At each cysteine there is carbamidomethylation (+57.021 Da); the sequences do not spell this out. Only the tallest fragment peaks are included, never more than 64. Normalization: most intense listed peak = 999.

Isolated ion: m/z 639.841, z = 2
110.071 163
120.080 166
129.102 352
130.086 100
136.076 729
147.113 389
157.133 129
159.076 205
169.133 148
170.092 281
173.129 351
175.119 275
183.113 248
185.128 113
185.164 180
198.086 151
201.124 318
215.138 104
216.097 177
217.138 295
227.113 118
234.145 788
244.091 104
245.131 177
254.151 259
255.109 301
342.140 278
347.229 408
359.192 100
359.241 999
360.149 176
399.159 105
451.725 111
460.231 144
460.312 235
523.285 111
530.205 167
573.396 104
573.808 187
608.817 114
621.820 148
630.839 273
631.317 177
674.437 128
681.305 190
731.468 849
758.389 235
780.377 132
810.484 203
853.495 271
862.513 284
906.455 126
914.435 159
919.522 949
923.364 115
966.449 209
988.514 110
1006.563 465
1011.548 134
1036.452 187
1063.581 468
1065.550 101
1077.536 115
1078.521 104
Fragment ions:
y1-H2O	129.102
y1-NH3	130.086
y1	147.113
internal GT	159.076
internal IS-CO	173.129
internal IS-H2O	183.113
b3-H2O	198.086
internal IS	201.124
internal TL	215.138
b3	216.097
y2	234.145
b4-H2O	255.109
b5-H2O	342.140
y3	347.229
b5	360.149
b6-H2O	399.159
y4	460.312
y11-H2O 2+	523.285
b7-H2O	530.205
y5	573.396
y12-H2O 2+	573.808
p-H2O 2+	630.839
p-NH3 2+	631.317
y6	674.437
y7	731.468
y8	862.513
b11-H2O	914.435
y9	919.522
y10	1006.563
y11	1063.581
Match: GGTGSGMGTLLISK
Probability correct: 99%
Chemical formula: C53H95N15O19S
Intensity explained: 56%
Backbone bonds with an ion: 11 of 13
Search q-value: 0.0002
Observed mass: 1277.667 Da
Residues the ladder does not order: G1-T3

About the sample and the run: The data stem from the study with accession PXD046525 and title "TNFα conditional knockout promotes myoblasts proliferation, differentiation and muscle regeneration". This sample is of Mus musculus origin. Sample details: material: primary myoblasts; genotype: floxed control (Tnf flox); time: 2 days differentiation; extract: cytoplasmic protein fraction. Digestion enzyme: trypsin. Spectra were recorded on Orbitrap Exploris 480 using HCD fragmentation.